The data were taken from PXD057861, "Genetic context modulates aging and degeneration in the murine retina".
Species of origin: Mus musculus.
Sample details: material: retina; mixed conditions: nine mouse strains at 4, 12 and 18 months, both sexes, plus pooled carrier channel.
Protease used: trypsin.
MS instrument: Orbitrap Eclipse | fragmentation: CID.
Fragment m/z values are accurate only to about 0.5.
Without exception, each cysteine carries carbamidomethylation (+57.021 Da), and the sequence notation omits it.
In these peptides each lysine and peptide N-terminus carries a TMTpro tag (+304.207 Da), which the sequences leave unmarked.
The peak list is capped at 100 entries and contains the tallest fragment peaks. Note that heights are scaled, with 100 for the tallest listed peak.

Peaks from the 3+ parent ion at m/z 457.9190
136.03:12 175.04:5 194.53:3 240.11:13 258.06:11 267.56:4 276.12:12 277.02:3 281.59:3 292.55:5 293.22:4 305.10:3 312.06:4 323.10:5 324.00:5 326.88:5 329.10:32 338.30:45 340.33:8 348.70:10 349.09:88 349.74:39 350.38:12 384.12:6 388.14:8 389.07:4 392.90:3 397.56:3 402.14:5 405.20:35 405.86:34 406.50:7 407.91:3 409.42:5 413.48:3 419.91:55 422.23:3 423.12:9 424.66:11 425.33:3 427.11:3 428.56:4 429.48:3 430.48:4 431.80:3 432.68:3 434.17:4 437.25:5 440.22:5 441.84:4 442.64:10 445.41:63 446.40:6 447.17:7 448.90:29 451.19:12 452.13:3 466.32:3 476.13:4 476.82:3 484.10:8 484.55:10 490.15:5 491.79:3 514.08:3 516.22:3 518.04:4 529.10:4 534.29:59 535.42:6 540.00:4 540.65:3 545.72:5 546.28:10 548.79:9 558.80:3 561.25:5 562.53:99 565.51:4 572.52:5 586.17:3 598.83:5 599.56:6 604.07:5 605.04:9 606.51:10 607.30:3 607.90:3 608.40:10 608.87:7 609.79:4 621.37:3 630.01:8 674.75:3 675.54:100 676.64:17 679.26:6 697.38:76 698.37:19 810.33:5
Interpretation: SGLIYEETR
Assignment confidence: near certain, 99%
PTMs: only the fixed ones
Mass error: -1.1 ppm
Share of listed intensity explained: 54%
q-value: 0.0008
Cleavage: one end was not made by the enzyme
Residues the ladder does not order: S1-L3, T8-R9
Fragment assignments:
136.03: Imm-Y
276.12: y2
338.30: b4++
349.09: y5++
405.20: y3
405.86: y6++
419.91: b5++
484.55: b6++
534.29: y4
535.42: y4 isotope
548.79: b7++
562.53: b3
675.54: b4
676.64: b4 isotope
697.38: y5
698.37: y5 isotope